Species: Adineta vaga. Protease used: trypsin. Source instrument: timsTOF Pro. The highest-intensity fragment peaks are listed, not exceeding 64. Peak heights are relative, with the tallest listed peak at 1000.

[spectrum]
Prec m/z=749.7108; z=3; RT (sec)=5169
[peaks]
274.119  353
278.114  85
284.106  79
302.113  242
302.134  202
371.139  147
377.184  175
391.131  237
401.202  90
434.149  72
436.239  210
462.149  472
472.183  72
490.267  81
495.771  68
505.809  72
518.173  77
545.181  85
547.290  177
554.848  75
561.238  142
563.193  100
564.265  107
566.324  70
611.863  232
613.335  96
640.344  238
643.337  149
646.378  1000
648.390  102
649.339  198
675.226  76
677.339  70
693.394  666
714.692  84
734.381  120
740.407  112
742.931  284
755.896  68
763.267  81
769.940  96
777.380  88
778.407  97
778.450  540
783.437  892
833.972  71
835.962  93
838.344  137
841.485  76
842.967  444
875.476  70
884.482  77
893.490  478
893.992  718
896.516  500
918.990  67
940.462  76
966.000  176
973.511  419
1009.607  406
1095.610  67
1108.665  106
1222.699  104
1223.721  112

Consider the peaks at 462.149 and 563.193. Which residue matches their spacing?
The gap comes to 101.044. The residue that fits is threonine (T), residue mass 101.048.

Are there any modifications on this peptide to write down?
Yes, specifically carbamidomethylation on C3.

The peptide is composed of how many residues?
Residues: 19.

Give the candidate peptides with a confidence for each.
DWC[Carbamidomethyl]TEAVYNVLIHPITTSK
Assignment confidence: secure
Competing matches: none close

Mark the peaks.
a_2+	274.119
internal YN	278.114
b_2-H2O+	284.106
b_2+	302.113
internal TEA	302.134
internal VYN	377.184
internal C[Carbamidomethyl]TE	391.131
internal TEAV	401.202
a_3+	434.149
y_4+	436.239
b_3+	462.149
internal YNVL	490.267
b_4-H2O+	545.181
y_10++	554.848
b_4+	563.193
y_11++	611.863
y_6+	646.378
y_17+++	649.339
y_12++	693.394
y_13++	742.931
b_6+	763.267
y_14-NH3++	769.940
y_14++	778.450
y_7+	783.437
y_15-H2O++	833.972
y_15++	842.967
y_16-H2O++	884.482
y_16++	893.490
y_16++ iso1	893.992
y_8+	896.516
y_17++	973.511
y_9+	1009.607
y_10+	1108.665
y_11+	1222.699